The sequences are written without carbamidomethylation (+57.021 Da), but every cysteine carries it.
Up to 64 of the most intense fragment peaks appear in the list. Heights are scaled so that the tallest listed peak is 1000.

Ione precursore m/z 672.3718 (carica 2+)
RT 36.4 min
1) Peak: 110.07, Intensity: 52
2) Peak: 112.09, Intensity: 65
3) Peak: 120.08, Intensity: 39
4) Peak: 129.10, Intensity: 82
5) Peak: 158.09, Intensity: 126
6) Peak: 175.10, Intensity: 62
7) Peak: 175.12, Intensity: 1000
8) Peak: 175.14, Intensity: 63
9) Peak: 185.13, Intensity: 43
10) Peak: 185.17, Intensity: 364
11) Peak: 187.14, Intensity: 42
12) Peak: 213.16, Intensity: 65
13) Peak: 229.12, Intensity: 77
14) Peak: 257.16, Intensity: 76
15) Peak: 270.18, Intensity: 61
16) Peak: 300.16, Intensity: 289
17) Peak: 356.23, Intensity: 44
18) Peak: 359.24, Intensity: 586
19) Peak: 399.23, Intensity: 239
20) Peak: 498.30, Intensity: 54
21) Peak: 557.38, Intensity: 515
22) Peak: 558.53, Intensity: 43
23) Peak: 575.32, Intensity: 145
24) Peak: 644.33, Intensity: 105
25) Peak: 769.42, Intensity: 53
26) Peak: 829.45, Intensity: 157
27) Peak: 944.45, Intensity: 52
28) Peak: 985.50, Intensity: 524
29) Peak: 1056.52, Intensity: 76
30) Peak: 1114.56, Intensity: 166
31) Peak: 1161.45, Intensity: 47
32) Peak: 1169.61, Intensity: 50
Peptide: LVGLDRDTDALR [fairly high, 90%]
Chemical formula: C56H98N18O20 | Backbone bonds with an ion: 7 of 11 | Precursor neutral mass: 1342.729 Da | Order taken from the database: L1-V2, L4-D5, R6-D7, T8-D9
Marked peaks:
175.12: y1
359.24: y3
575.32: y5
213.16: b2
270.18: b3
498.30: b5
769.42: b7
985.50: b9
1056.52: b10
1169.61: b11
158.09: y1-NH3
944.45: y8-NH3
1114.56: y10-NH3
185.17: a2
185.13: internal AL
229.12: internal LD
300.16: internal DAL
112.09: imm R-NH3

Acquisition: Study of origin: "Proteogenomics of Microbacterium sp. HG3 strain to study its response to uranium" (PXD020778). Species of origin: Microbacterium sp. Experimental condition: strain: HG3. Proteins were cut into peptides with trypsin. Spectra from Q Exactive HF.